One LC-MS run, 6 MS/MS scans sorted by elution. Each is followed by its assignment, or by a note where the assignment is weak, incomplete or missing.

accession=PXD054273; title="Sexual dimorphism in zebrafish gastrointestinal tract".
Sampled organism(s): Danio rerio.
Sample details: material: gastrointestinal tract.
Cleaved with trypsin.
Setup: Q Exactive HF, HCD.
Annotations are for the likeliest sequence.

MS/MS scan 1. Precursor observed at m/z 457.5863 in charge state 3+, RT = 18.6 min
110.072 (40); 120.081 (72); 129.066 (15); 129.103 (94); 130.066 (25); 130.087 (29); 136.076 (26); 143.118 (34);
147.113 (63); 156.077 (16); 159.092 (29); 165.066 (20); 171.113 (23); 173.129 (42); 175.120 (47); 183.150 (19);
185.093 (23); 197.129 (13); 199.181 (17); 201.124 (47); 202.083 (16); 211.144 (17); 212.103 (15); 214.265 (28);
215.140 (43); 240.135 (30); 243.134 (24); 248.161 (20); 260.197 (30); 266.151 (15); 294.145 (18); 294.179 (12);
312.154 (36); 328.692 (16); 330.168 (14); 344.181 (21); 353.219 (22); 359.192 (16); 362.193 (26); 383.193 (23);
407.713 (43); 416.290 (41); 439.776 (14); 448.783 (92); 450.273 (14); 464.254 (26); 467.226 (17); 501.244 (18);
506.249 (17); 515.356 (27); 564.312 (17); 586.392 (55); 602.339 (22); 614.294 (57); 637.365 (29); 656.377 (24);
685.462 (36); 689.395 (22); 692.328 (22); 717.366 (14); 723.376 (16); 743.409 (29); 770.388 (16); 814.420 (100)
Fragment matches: 147.113: y1 +K, 602.339: y5, 717.366: y6 +D, 814.420: y7 +P, 407.713: y7²⁺, 464.254: y8²⁺ +L, 564.312: y10²⁺ +SI, 243.134: b2 +IE, 330.168: b3 +S, 129.103: y1-H2O, 130.087: y1-NH3, 312.154: b3-H2O, 215.140: a2, 383.193: int LPDG
First choice: IESILPDGQNRK as its M+1 isotope
Est. probability: 0.99

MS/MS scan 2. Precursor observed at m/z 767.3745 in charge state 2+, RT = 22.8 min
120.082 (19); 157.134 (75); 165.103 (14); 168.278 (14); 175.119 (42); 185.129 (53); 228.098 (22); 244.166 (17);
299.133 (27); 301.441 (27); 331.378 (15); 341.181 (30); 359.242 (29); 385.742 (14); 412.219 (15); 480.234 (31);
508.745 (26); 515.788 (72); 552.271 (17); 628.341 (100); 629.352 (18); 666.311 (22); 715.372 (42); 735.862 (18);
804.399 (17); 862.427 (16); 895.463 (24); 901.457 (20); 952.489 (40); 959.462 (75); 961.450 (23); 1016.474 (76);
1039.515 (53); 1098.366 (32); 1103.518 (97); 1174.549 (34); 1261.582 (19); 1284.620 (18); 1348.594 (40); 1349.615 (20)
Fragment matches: 175.119: y1 +R, 359.242: y3 +AL, 628.341: y6 +PGD, 715.372: y7 +S, 959.462: y9 +PM(+15.99), 480.234: y9²⁺, 1016.474: y10 +G, 508.745: y10²⁺, 1103.518: y11 +S, 1174.549: y12 +A, 1261.582: y13 +S, 185.129: b2 +AI, 895.463: y9-CH4SO, 952.489: y10-CH4SO, 1039.515: y11-CH4SO, 1284.620: y14-CH4SO, 341.181: b4-H2O, 412.219: b5-H2O, 157.134: a2, 244.166: a3
First choice: AISSASGPM(+15.99)SPGDALR as its M+1 isotope
Est. probability: 0.85
Close rivals: AISSASGP(+15.99)MSPGDALR as its M+1 isotope (0.10)
These differ only in where the modification sits.

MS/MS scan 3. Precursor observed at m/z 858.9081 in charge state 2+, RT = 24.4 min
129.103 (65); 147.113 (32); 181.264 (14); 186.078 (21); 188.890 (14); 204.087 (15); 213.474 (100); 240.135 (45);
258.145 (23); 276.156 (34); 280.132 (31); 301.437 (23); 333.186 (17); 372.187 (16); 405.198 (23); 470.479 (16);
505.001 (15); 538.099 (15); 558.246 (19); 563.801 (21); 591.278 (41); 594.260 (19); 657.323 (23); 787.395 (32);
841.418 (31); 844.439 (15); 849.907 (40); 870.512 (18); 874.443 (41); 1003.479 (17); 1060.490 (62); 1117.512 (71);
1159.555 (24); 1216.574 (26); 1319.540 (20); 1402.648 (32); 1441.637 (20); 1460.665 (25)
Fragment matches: 147.113: y1 +K, 276.156: y2 +E, 405.198: y3 +E, 591.278: y4 +W, 787.395: y6 +PV, 874.443: y7 +S, 1003.479: y8 +E, 1060.490: y9 +G, 1159.555: y10 +V, 258.145: b2 +EK, 372.187: b3 +N, 558.246: b4 +E(+57.02), 657.323: b5 +V, 1441.637: b12, 129.103: y1-H2O, 240.135: b2-H2O, 849.907: precursor-H2O²⁺
First choice: EKNE(+57.02)VGESPVWEEK
Est. probability: 0.55
Close rivals: EK(+57.02)NEVGESPVWEEK (0.10); E(+57.02)KNEVGESPVWEEK (0.05)
These differ only in where the modification sits.

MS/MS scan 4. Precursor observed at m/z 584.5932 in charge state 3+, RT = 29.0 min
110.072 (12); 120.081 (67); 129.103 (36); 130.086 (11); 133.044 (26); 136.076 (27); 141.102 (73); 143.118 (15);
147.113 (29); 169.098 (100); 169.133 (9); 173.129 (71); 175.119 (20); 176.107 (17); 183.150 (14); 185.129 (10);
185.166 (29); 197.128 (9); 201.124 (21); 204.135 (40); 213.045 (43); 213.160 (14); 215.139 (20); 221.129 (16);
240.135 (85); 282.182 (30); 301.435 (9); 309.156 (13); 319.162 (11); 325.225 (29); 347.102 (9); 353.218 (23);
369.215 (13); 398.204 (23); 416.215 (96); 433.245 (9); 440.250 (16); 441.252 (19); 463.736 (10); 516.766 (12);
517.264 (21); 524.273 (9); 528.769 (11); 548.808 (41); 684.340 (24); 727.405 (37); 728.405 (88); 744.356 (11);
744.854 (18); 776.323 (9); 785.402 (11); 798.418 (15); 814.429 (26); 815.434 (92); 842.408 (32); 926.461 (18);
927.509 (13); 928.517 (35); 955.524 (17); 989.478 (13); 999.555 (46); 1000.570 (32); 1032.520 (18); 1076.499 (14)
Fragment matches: 175.119: y1 +R, 684.340: y6, 785.402: y7 +T, 842.408: y8 +G, 989.478: y9 +F, 1076.499: y10 +S, 776.323: y14²⁺, 201.124: b2 +SL, 173.129: a2, 110.072: immonium H, 120.081: immonium F, 133.044: immonium C(cam)
First choice: SLC(+57.02)GEESFGTGSDHIR
Est. probability: 0.90

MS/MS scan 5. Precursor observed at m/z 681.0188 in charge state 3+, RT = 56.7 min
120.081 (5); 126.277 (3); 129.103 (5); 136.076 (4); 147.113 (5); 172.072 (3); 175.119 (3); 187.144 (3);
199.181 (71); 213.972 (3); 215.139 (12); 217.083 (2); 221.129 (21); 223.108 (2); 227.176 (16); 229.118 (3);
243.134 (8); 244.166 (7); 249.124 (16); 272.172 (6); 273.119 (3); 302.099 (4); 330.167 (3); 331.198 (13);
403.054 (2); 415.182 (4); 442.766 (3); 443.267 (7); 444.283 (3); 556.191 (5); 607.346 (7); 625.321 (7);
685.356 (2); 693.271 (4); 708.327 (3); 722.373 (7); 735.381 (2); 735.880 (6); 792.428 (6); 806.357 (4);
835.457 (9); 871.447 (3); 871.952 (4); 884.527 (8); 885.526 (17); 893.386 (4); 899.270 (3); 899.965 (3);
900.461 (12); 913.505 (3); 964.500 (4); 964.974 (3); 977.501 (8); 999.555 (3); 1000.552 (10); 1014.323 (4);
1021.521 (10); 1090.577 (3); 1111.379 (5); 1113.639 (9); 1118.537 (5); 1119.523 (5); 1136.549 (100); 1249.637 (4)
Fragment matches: nothing assigned
First choice: no peptide assigned

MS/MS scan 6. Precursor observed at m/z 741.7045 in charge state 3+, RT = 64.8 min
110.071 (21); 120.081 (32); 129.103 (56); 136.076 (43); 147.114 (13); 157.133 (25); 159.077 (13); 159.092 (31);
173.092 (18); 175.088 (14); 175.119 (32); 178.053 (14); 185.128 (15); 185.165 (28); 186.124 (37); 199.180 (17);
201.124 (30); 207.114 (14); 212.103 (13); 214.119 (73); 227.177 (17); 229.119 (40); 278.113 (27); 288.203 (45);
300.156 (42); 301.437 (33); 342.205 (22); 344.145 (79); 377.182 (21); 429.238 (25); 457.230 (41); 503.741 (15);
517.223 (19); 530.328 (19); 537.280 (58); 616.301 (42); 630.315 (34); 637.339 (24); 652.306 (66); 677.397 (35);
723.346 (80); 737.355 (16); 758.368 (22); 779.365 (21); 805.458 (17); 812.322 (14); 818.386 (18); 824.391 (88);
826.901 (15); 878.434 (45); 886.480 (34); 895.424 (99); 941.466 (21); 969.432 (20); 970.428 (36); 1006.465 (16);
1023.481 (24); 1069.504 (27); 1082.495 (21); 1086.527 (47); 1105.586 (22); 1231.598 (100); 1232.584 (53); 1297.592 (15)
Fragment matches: 175.119: y1 +R, 537.280: y4 +SFQ, 652.306: y5 +D, 723.346: y6 +A, 824.391: y7 +T, 895.424: y8 +A, 1023.481: y9 +Q, 826.901: y15²⁺, 229.119: b2 +LD, 344.145: b3 +D, 457.230: b4 +L, 1086.527: b10, 1006.465: y9-NH3, 818.386: y15-NH3²⁺, 1069.504: b10-NH3, 201.124: a2, 429.238: a4, 173.092: int AT, 186.124: int GK, 199.180: int LI-CO, 227.177: int LI, 342.205: int DLI, 120.081: immonium F
First choice: LDDLIGKTDDLQATADSFQR as its M+1 isotope
Est. probability: 0.99